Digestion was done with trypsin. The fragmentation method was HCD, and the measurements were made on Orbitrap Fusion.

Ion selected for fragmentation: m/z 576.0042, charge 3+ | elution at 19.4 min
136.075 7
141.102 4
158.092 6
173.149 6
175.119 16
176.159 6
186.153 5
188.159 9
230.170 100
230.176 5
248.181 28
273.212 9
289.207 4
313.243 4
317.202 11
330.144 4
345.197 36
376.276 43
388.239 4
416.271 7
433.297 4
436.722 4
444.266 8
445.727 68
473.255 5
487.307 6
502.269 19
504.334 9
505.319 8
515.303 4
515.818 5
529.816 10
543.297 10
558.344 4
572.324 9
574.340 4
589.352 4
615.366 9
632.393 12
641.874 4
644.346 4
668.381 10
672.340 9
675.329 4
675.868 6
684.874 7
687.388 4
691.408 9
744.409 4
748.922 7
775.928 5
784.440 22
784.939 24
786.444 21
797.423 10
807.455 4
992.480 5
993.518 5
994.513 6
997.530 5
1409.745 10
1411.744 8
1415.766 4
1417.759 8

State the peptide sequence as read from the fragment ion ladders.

In neutral form, the 3+ precursor at m/z 576.0042 has a mass of 1724.991 Da.

The y series goes from the C-terminus, and its starting value is water plus a proton (19.018):
y1 376.276: +357.258 = K(+229.16)
y2 505.319: +129.043 = E
y3 668.381: +163.062 = Y
y4 797.423: +129.042 = E
Last y ion to whole peptide (MH+): 928.58 = a gap of unknown composition

b-ion ladder, read starting at the N-terminus, from a single proton (1.007):
b1 345.197: +344.190 = D with the terminal +229.16
b2 444.266: +99.069 = V
b3 572.324: +128.058 = Q

b 572.324 plus y 797.423 differs from the neutral mass plus two protons by 357.26 = K(+229.16)

Answer: the peptide is [TMT6plex]-DVQK[TMT6plex]EYEK[TMT6plex], with calculated mass 1724.992 Da.

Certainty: firm
Peaks accounted for: 376.276 -> y1, 505.319 -> y2, 668.381 -> y3, 797.423 -> y4, 641.874 -> y6++, 691.408 -> y7++, 345.197 -> b1, 444.266 -> b2, 572.324 -> b3, 529.816 -> b5++, 675.868 -> b7++, 487.307 -> y2-H2O, 317.202 -> a1, 416.271 -> a2, 615.366 -> QK[TMT6plex]E internal, 136.075 -> Imm-Y, 230.170 -> whole tag